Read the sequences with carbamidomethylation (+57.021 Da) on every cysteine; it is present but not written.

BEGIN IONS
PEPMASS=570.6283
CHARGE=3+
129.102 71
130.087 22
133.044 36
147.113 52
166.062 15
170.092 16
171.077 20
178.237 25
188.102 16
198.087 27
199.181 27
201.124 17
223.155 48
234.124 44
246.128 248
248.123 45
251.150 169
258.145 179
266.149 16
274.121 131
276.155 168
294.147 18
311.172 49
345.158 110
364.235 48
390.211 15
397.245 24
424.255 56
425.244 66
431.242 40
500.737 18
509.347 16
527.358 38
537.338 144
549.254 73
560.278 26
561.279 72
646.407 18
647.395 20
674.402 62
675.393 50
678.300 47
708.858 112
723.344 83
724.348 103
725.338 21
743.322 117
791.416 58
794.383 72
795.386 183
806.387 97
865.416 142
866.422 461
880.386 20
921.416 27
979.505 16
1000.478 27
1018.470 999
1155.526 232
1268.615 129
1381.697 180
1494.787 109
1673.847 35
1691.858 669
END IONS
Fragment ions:
129.10: y1-H2O
130.09: y1-NH3
147.11: y1
188.10: a2
198.09: b2-H2O
201.12: SL internal
223.16: LH-CO internal
251.15: LH internal
258.15: y2-H2O
276.16: y2
311.17: b3-H2O
364.24: ILH internal
424.26: b4-H2O
425.24: b4-NH3
500.74: y9-H2O++
537.34: b5-H2O
549.25: y5
674.40: b6-H2O
675.39: b6-NH3
678.30: y6
708.86: b13-H2O++
791.42: y14++
806.39: y7
921.42: y8
1018.47: y9
1155.53: y10
1268.62: y11
1381.70: y12
1494.79: y13
Possible peptides:
- QSLILHPDKETGDEK [0.99]
Mods: none
Elemental formula: C73H120N20O27
Intensity explained: 53%
Observed mass: 1708.863 Da
Order not fixed by the main ion series: T11-D13

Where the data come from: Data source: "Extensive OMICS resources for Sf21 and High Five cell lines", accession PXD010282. The study covers Spodoptera frugiperda and Trichoplusia ni. Experimental condition: strain: High Five; material: cells; extract: tryptic peptides, high pH reversed-phase prefractionated; method: MaxQuant Andromeda peak list, HCD FTMS. The digestion used trypsin. Fragment m/z values are singly charged equivalents where a charge could be assigned, and as recorded otherwise.